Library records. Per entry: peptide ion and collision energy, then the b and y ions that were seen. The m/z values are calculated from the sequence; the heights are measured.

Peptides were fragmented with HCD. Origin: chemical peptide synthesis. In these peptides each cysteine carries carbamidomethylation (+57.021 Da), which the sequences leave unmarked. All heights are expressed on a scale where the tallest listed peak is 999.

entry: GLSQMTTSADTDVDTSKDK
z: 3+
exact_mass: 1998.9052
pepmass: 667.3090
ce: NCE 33
peaks:
  693.341: 999  # y(6)
  1123.511: 918  # y(10)
  578.314: 740  # y(5)
  171.113: 731  # b(2)
  1008.484: 718  # y(9)
  1281.580: 687  # y(12)
  742.342: 664  # y(14) 2+
  807.862: 654  # y(15) 2+
  792.410: 611  # y(7)
  907.437: 600  # y(8)
  1194.548: 535  # y(11)
  691.818: 512  # y(13) 2+
  641.294: 505  # y(12) 2+
  477.267: 304  # y(4)
  1382.628: 290  # y(13)
  262.140: 275  # y(2)
  258.145: 266  # b(3)
  597.778: 234  # y(11) 2+
  390.235: 218  # y(3)
  915.407: 197  # y(17) 2+
  562.259: 182  # y(10) 2+
  147.113: 158  # y(1)
  504.746: 156  # y(9) 2+
  1483.676: 151  # y(14)
  396.709: 131  # y(7) 2+
  517.244: 69  # b(5)
  454.222: 51  # y(8) 2+
  871.891: 44  # y(16) 2+
  386.203: 36  # b(4)
  289.661: 32  # y(5) 2+

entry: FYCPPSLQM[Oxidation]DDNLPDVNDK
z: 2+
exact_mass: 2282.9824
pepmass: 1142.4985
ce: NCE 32
peaks:
  687.331: 999  # y(6)
  907.417: 822  # y(16) 2+
  376.183: 345  # y(3)
  475.251: 267  # y(4)
  311.139: 248  # b(2)
  471.170: 212  # b(3)
  262.140: 141  # y(2)
  914.458: 127  # y(8)
  858.891: 102  # y(15) 2+
  147.113: 98  # y(1)
  800.415: 89  # y(7)
  1029.485: 85  # y(9)
  590.278: 68  # y(5)
  1813.827: 64  # y(16)
  1291.547: 60  # y(11)
  1144.512: 56  # y(10)
  1716.775: 56  # y(15)
  865.391: 41  # b(7)
  1419.606: 39  # y(12)
  987.433: 33  # y(17) 2+
  1619.722: 27  # y(14)
  1532.690: 22  # y(13)
  752.307: 16  # b(6)
  993.450: 15  # b(8)
  665.275: 10  # b(5)

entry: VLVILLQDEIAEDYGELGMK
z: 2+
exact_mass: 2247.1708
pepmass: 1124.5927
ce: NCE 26
peaks:
  1112.493: 999  # y(10)
  538.396: 839  # b(5)
  425.312: 807  # b(4)
  312.228: 787  # b(3)
  1041.456: 646  # y(9)
  651.480: 622  # b(6)
  1597.705: 568  # y(14)
  1225.577: 469  # y(11)
  1023.608: 428  # b(9)
  1469.646: 282  # y(13)
  634.323: 251  # y(6)
  1354.620: 241  # y(12)
  894.566: 221  # b(8)
  335.175: 206  # y(3)
  213.160: 196  # b(2)

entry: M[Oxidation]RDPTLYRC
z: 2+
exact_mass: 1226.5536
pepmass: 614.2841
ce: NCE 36
peaks:
  809.397: 999  # y(6)
  498.213: 204  # y(3)
  179.048: 200  # y(1)
  419.171: 199  # b(3)
  730.355: 157  # b(6)
  540.766: 148  # y(8) 2+
  924.424: 141  # y(7)

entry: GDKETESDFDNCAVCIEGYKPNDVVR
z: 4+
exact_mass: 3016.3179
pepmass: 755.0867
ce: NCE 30
peaks:
  725.361: 999  # y(12) 2+
  774.896: 648  # y(13) 2+
  810.414: 546  # y(14) 2+
  699.378: 432  # y(6)
  862.342: 266  # b(8)
  645.346: 259  # y(11) 2+
  588.804: 243  # y(10) 2+
  890.429: 213  # y(15) 2+
  947.451: 204  # y(16) 2+
  1047.558: 157  # y(9)
  1004.964: 138  # y(17) 2+
  1124.438: 132  # b(10)
  524.283: 125  # y(9) 2+
  1176.601: 115  # y(10)
  660.284: 114  # b(6)
  373.256: 100  # y(3)
  827.473: 100  # y(7)
  531.241: 88  # b(5)
  175.119: 81  # y(1)
  699.759: 72  # b(12) 2+
  430.193: 66  # b(4)
  747.316: 57  # b(7)
  1238.481: 52  # b(11)
  1009.411: 48  # b(9)
  1289.685: 45  # y(11)
  619.744: 44  # b(11) 2+
  990.537: 41  # y(8)
  483.910: 38  # y(12) 3+
  1449.715: 21  # y(12)
  414.240: 21  # y(7) 2+
  719.335: 19  # y(18) 3+
  735.278: 18  # b(13) 2+
  562.723: 17  # b(10) 2+
  593.955: 17  # y(15) 3+
  431.675: 17  # b(8) 2+
  301.151: 15  # b(3)
  350.193: 15  # y(6) 2+
  488.283: 12  # y(4)
  540.612: 11  # y(14) 3+

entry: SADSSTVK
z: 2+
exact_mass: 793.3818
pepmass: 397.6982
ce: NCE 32
peaks:
  636.320: 999  # y(6)
  159.076: 478  # b(2)
  521.293: 334  # y(5)
  147.113: 191  # y(1)
  707.357: 184  # y(7)
  246.181: 158  # y(2)
  434.261: 101  # y(4)
  347.229: 78  # y(3)
  274.103: 47  # b(3)

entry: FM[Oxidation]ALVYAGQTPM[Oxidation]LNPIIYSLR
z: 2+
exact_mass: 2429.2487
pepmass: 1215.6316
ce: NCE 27
peaks:
  1332.734: 999  # y(11)
  1618.862: 563  # y(14)
  366.148: 512  # b(3)
  861.519: 472  # y(7)
  538.298: 461  # y(4)
  479.232: 384  # b(4)
  1433.782: 379  # y(12)
  1852.963: 355  # y(16)
  1689.899: 322  # y(15)
  578.301: 310  # b(5)
  1098.529: 216  # b(10)
  651.382: 199  # y(5)
  741.364: 191  # b(6)
  295.111: 184  # b(2)
  812.401: 181  # b(7)
  375.235: 181  # y(3)
  975.562: 159  # y(8)
  1561.841: 136  # y(13)
  997.481: 108  # b(9)
  175.119: 70  # y(1)
  1952.031: 62  # y(17)
  1088.646: 49  # y(9)
  288.203: 49  # y(2)
  869.423: 49  # b(8)
  926.985: 40  # y(16) 2+
  666.871: 40  # y(11) 2+
  1569.744: 38  # b(14)
  845.453: 17  # y(15) 2+

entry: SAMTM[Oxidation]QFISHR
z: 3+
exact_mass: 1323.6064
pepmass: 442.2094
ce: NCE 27
peaks:
  399.210: 999  # y(3)
  518.256: 626  # y(8) 2+
  159.076: 560  # b(2)
  583.776: 520  # y(9) 2+
  512.294: 476  # y(4)
  787.421: 448  # y(6)
  659.362: 384  # y(5)
  175.119: 321  # y(1)
  467.732: 282  # y(7) 2+
  934.456: 120  # y(7)
  312.178: 94  # y(2)

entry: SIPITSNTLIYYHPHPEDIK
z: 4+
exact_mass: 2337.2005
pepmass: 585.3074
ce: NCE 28
peaks:
  706.354: 999  # y(11) 2+
  649.812: 617  # y(10) 2+
  713.369: 493  # y(18) 3+
  713.383: 493  # b(7)
  201.123: 455  # b(2)
  260.197: 437  # y(2)
  835.431: 252  # y(7)
  568.280: 210  # y(9) 2+
  762.896: 187  # y(12) 2+
  964.481: 175  # y(16) 2+
  147.113: 135  # y(1)
  486.749: 97  # y(8) 2+
  814.430: 96  # b(8)
  601.319: 88  # y(5)
  471.238: 88  # y(11) 3+
  870.441: 52  # y(14) 2+
  913.957: 48  # y(15) 2+
  972.490: 44  # y(8)
  738.378: 39  # y(6)
  298.176: 31  # b(3)
  580.630: 31  # y(14) 3+
  418.219: 30  # y(7) 2+
  508.933: 30  # y(12) 3+
  643.323: 29  # y(16) 3+
  1021.023: 28  # y(17) 2+
  411.260: 26  # b(4)
  433.544: 25  # y(10) 3+
  1135.553: 24  # y(9)
  512.308: 15  # b(5)

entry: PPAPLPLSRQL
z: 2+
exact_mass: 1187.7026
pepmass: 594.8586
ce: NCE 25
peaks:
  546.332: 999  # y(10) 2+
  923.567: 951  # y(8)
  713.430: 680  # y(6)
  266.150: 637  # b(3)
  462.287: 359  # y(8) 2+
  994.604: 319  # y(9)
  497.806: 280  # y(9) 2+
  1091.657: 269  # y(10)
  476.287: 212  # b(5)
  465.282: 194  # b(9) 2+
  195.113: 137  # b(2)
  529.311: 91  # b(10) 2+
  357.219: 65  # y(6) 2+
  826.515: 48  # y(7)
  503.294: 38  # y(4)
  686.424: 24  # b(7)
  413.761: 23  # y(7) 2+
  260.160: 21  # y(2)
  616.378: 19  # y(5)
  363.203: 19  # b(4)
  929.557: 13  # b(9)
  132.102: 9  # y(1)

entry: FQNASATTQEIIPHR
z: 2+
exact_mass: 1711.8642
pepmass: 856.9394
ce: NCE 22
peaks:
  409.231: 999  # y(3)
  1304.648: 262  # b(12)
  522.315: 185  # y(4)
  1252.664: 176  # y(11)
  1094.595: 126  # y(9)
  719.376: 125  # y(13) 2+
  1191.564: 113  # b(11)
  993.548: 110  # y(8)
  1437.745: 108  # y(13)
  1165.632: 103  # y(10)
  461.214: 95  # b(4)
  276.134: 94  # b(2)
  1323.702: 52  # y(12)
  635.399: 35  # y(5)
  175.119: 30  # y(1)
  720.331: 30  # b(7)
  764.441: 29  # y(6)
  390.177: 28  # b(3)